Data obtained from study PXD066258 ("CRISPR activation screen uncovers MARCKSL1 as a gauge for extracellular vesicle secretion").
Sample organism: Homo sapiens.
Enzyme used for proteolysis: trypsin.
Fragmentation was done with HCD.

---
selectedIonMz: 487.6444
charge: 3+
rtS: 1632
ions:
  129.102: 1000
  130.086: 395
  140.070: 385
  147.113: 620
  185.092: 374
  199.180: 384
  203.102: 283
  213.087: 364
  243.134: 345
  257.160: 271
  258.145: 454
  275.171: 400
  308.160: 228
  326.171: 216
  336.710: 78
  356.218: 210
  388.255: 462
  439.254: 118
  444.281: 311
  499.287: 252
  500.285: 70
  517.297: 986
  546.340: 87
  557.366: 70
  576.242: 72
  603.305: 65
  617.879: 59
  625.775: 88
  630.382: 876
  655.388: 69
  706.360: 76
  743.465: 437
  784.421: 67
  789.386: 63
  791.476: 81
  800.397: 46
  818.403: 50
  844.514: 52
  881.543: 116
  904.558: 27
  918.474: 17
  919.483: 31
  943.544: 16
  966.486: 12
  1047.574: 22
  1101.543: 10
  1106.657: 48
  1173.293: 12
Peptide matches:
1. LLKPQPNIIPTVK, very strong, 99%
Modified residues: none
Monoisotopic mass: 1459.9126 Da
Mass error: -0.9 ppm
Intensity explained: 29%
Bonds covered: 7 of 12
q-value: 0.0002
Taxon: Homo sapiens
Order not fixed by the main ion series: P4-Q5, P6-N7, P10-V12
Labelled peaks: y1-H2O = 129.10 | y1 = 147.11 | y1-NH3 = 130.09 | a2 = 199.18 | y4 = 444.28 | y8 = 881.54 | b7 = 791.48 | y5 = 557.37 | y11^2 = 617.88 | y10 = 1106.66 | b8 = 904.56